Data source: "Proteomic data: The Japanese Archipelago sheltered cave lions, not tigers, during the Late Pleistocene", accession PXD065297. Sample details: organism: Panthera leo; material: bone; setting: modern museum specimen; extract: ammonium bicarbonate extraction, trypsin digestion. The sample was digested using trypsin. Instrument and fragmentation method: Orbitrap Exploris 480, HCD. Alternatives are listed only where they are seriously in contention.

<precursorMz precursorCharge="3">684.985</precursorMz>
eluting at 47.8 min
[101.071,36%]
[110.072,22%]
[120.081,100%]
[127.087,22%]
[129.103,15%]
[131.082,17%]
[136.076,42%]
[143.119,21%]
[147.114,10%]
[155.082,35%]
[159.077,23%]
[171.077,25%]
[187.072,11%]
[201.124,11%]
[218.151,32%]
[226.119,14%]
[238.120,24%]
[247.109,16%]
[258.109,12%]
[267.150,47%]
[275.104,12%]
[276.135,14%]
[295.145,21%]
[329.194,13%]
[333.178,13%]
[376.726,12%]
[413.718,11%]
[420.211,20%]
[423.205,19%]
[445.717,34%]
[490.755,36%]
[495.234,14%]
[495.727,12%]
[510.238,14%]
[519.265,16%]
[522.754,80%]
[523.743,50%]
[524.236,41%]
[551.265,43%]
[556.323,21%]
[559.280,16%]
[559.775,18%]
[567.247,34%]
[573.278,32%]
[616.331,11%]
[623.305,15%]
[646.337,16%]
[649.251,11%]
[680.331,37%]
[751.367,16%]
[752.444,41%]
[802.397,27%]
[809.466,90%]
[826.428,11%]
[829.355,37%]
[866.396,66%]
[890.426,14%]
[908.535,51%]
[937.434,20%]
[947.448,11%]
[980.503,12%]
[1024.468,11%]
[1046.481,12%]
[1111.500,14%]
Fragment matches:
Q immonium	101.071
F immonium	120.081
y1-18	129.103
y1	147.114
y2-17	201.124
y2	218.151
int(ADA)	258.109
a2	267.150
b2	295.145
y3	333.178
y4	420.211
b3	423.205
b4	510.238
y5	567.247
y6-64	616.331
y6	680.331
y7	751.367
y8-64	802.397
b7	829.355
y8	866.396
y9	937.434
y10	1024.468
y11	1111.500
Match: FFQSFGDLSSADAIM(ox)SN(deam)AK - 99%
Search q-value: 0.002
Stretches of unproven order: F5-D7